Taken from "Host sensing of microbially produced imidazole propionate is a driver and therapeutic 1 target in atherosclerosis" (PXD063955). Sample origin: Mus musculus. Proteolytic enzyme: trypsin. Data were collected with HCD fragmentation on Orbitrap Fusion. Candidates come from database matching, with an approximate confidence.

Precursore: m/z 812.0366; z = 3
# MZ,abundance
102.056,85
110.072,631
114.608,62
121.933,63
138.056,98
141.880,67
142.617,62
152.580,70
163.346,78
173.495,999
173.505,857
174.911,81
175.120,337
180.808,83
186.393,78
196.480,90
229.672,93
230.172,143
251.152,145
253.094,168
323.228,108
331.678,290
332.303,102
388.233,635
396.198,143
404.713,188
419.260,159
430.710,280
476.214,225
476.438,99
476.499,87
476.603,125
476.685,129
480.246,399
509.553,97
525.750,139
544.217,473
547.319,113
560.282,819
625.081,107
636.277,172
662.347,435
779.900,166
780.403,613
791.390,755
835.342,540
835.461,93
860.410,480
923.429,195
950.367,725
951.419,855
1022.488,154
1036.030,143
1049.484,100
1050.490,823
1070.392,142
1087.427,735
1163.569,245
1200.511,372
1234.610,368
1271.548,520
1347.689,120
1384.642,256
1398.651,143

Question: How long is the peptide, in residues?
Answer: 18 residues long.

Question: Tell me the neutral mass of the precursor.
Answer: The neutral mass is 2433.088 Da, from (m/z − 1.00728) × 3.

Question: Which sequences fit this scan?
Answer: [+304.2071]-NQDEC[+57.0215]VIALHDC[+57.0215]N[+0.9840]GDVNR
Confidence: confident, 99%

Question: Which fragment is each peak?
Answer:
102.056,imm. E
110.072,imm. H
175.120,y1
251.152,internal LH
253.094,internal HD
388.233,y3
419.260,b1
544.217,y9^2
547.319,b2
560.282,y5
636.277,y11^2
662.347,b3
791.390,b4
835.342,y7
923.429,a5
950.367,y8
951.419,b5
1022.488,a6
1050.490,b6
1070.392,y9-NH3
1087.427,y9
1163.569,b7
1200.511,y10
1234.610,b8
1271.548,y11
1347.689,b9
1384.642,y12